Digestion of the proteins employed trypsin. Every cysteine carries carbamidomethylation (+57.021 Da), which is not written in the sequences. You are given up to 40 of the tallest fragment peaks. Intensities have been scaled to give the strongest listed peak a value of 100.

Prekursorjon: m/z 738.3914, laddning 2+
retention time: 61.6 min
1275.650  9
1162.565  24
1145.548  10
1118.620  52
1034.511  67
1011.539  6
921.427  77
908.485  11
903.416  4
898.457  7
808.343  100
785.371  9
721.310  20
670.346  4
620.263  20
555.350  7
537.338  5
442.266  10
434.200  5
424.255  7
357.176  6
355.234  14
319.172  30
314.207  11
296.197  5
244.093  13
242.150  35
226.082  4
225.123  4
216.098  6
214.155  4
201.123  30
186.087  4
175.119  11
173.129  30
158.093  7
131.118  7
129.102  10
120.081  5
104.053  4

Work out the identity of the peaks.
158.093 (y1-NH3) | 173.129 (a2) | 175.119 (y1) | 201.123 (b2) | 214.155 (int. LQ-CO) | 242.150 (int. LQ) | 296.197 (b3-H2O) | 314.207 (b3) | 319.172 (y3) | 355.234 (int. ILQ) | 424.255 (b4-H2O) | 434.200 (y4) | 442.266 (b4) | 537.338 (b5-H2O) | 555.350 (b5) | 620.263 (y6) | 721.310 (y7) | 808.343 (y8) | 903.416 (y9-H2O) | 921.427 (y9) | 1034.511 (y10) | 1145.548 (y11-NH3) | 1162.565 (y11) | 1275.650 (y12)

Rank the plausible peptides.
SILQLISTGEDGSR, confident

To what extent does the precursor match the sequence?
The expected m/z is 738.3886, making the error +3.7 ppm.

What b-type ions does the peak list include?
b2, b3, b4 and b5.